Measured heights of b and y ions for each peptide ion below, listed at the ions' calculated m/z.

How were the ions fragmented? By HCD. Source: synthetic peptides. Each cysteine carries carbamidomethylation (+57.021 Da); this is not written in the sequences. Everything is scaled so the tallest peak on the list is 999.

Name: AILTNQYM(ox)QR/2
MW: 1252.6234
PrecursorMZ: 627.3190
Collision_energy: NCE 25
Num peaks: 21
175.12 89 y(1)
185.13 920 b(2)
298.21 361 b(3)
303.18 141 y(2)
371.17 16 y(5)++
399.26 202 b(4)
428.19 181 y(6)++
450.21 249 y(3)
478.72 303 y(7)++
513.30 49 b(5)
535.26 999 y(8)++
591.80 53 y(9)++
613.28 502 y(4)
641.36 67 b(6)
741.33 298 y(5)
804.43 19 b(7)
855.38 594 y(6)
951.46 13 b(8)
956.43 796 y(7)
1069.51 439 y(8)
1079.52 9 b(9)

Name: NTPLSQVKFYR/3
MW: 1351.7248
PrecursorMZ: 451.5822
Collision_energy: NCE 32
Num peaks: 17
175.12 433 y(1)
216.10 565 b(2)
307.18 48 y(4)++
338.18 171 y(2)
356.71 25 y(5)++
420.74 57 y(6)++
426.23 189 b(4)
464.26 999 y(7)++
485.25 693 y(3)
520.80 764 y(8)++
569.32 972 y(9)++
613.35 737 y(4)
619.85 18 y(10)++
712.41 470 y(5)
840.47 224 y(6)
927.50 978 y(7)
1040.59 239 y(8)

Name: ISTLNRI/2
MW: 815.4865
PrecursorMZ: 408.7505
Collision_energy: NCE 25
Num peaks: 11
201.12 247 b(2)
258.17 94 y(4)++
302.17 45 b(3)
308.69 39 y(5)++
343.20 24 b(6)++
402.25 999 y(3)
415.26 28 b(4)
515.33 482 y(4)
616.38 872 y(5)
685.40 62 b(6)
703.41 662 y(6)

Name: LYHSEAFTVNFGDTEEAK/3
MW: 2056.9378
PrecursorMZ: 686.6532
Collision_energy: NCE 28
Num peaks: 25
147.11 77 y(1)
218.15 114 y(2)
277.15 24 b(2)
347.19 90 y(3)
414.21 73 b(3)
424.70 22 b(7)++
448.70 95 y(8)++
475.22 103 b(8)++
476.24 65 y(4)
501.25 38 b(4)
524.76 31 b(9)++
577.28 200 y(5)
581.78 33 b(10)++
630.29 95 b(5)
655.31 88 b(11)++
692.31 195 y(6)
701.33 270 b(6)
749.33 999 y(7)
848.39 324 b(7)
896.40 554 y(8)
949.44 473 b(8)
1010.44 802 y(9)
1048.51 107 b(9)
1109.51 102 y(10)
1162.55 195 b(10)

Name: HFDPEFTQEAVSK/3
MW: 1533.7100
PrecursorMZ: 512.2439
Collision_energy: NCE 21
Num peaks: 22
147.11 170 y(1)
234.14 181 y(2)
313.63 96 b(5)++
331.18 123 y(6)++
333.21 93 y(3)
381.70 395 y(7)++
387.17 115 b(6)++
400.16 180 b(3)
404.25 184 y(4)
437.69 172 b(7)++
455.24 339 y(8)++
497.21 158 b(4)
533.29 389 y(5)
566.24 95 b(9)++
601.76 127 b(10)++
626.26 999 b(5)
651.29 40 b(11)++
661.35 606 y(6)
762.40 520 y(7)
773.33 565 b(6)
874.37 61 b(7)
909.47 221 y(8)

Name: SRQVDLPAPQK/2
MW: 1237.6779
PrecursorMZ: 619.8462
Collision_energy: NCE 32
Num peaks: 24
147.11 118 y(1)
244.14 34 b(2)
275.17 56 y(2)
293.65 5 b(5)++
350.19 23 b(6)++
372.22 821 y(3)
384.72 7 y(7)++
398.72 84 b(7)++
434.24 36 b(8)++
443.26 66 y(4)
471.27 31 b(4)
482.76 16 b(9)++
540.31 153 y(5)
546.79 8 b(10)++
576.33 7 y(10)++
586.29 559 b(5)
653.40 192 y(6)
699.38 340 b(6)
768.43 28 y(7)
796.43 42 b(7)
867.47 999 b(8)
964.52 11 b(9)
995.55 21 y(9)
1092.58 111 b(10)

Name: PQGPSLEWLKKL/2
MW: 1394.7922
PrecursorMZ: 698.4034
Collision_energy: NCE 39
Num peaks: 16
132.10 95 y(1)
226.12 999 b(2)
260.20 925 y(2)
283.14 425 b(3)
388.29 396 y(3)
467.22 77 b(5)
501.38 107 y(4)
557.34 42 y(9)++
580.31 57 b(6)
687.46 128 y(5)
709.35 160 b(7)
816.50 66 y(6)
895.43 73 b(8)
1016.61 38 y(8)
1113.67 63 y(9)
1170.69 128 y(10)

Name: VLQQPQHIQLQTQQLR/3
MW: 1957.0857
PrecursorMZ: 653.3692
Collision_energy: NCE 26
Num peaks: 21
175.12 39 y(1)
213.16 283 b(2)
288.20 22 y(2)
341.22 193 b(3)
416.26 33 y(3)
443.76 19 y(7)++
469.28 71 b(4)
536.80 41 b(9)++
544.32 43 y(4)
632.86 104 y(10)++
645.37 109 y(5)
745.42 999 y(12)++
773.43 99 y(6)
809.44 187 y(13)++
873.47 426 y(14)++
886.51 75 y(7)
892.49 29 b(15)++
930.02 106 y(15)++
1014.57 77 y(8)
1127.65 32 y(9)
1264.71 27 y(10)